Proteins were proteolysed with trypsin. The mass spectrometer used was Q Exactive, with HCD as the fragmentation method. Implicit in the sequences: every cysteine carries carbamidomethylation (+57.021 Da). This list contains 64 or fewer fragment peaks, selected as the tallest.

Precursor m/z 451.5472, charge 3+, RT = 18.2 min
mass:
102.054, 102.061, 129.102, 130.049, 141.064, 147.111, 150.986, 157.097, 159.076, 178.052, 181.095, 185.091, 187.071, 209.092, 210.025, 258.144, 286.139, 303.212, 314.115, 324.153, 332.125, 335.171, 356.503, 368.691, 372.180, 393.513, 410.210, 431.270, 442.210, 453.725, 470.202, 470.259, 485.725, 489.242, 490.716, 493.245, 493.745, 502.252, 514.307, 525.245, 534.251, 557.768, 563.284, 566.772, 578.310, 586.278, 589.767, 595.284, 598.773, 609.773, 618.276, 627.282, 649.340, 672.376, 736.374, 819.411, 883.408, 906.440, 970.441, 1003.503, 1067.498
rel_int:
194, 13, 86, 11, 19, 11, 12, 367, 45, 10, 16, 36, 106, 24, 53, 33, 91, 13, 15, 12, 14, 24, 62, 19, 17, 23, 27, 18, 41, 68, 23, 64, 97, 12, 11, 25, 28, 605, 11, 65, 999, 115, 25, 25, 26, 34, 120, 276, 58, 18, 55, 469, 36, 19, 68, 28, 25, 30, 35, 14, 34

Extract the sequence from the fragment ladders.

Given a precursor m/z of 451.5472 and a charge of 3+, the neutral mass equals 1351.620 Da.

y ions read from the C-terminal end; the starting point is water plus a proton (19.018):
y1 147.111: +128.093 = K
y2 303.212: +156.101 = R
y3 431.270: +128.058 = Q
y4 578.310: +147.040 = M(+15.99)
y5 649.340: +71.030 = A
y6 736.374: +87.034 = S
y7 883.408: +147.034 = M(+15.99)
y8 970.441: +87.033 = S
y9 1067.498: +97.057 = P
The last y ion falls 285.13 short of MH+, which corresponds to a gap that may be E + R, or V + W (this step gives no order)

b ions: N-terminus first, starting mass one proton (1.007):
b(n) 157.097: +156.090 = a gap that may be R, or G + V (this step gives no order)
b(n) 286.139: +129.042 = E

These steps get as far as <gap 156.090>EPSM[Oxidation]SAM[Oxidation]QRK, leaving the gaps open.

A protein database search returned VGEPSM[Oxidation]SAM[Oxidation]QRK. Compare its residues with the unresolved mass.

VG weighs 156.090, for the gap of 156.090.
Peptide mass: 1351.622 Da (calculated).

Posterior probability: 0.99
Fragment ions:
| m/z | ion |
|---|---|
| 102.054 | E immonium |
| 129.102 | a2 |
| 141.064 | int(SA-H2O) |
| 147.111 | y1 |
| 157.097 | b2 |
| 159.076 | int(SA) |
| 185.091 | int(PS) |
| 187.071 | int(GE) |
| 258.144 | a3 |
| 286.139 | b3 |
| 303.212 | y2 |
| 314.115 | int(PSM[Oxidation]-H2O) |
| 332.125 | int(PSM[Oxidation]) |
| 356.503 | y9(3+) |
| 368.691 | y6(2+) |
| 410.210 | y7-CH4SO(2+) |
| 431.270 | y3 |
| 442.210 | y7(2+) |
| 453.725 | y8-CH4SO(2+) |
| 485.725 | y8(2+) |
| 502.252 | y9-CH4SO(2+) |
| 514.307 | y4-CH4SO |
| 525.245 | y9-H2O(2+) |
| 534.251 | y9(2+) |
| 566.772 | y10-CH4SO(2+) |
| 578.310 | y4 |
| 589.767 | y10-H2O(2+) |
| 595.284 | y11-CH4SO(2+) |
| 598.773 | y10(2+) |
| 618.276 | y11-H2O(2+) |
| 627.282 | y11(2+) |
| 649.340 | y5 |
| 672.376 | y6-CH4SO |
| 736.374 | y6 |
| 819.411 | y7-CH4SO |
| 883.408 | y7 |
| 906.440 | y8-CH4SO |
| 970.441 | y8 |
| 1067.498 | y9 |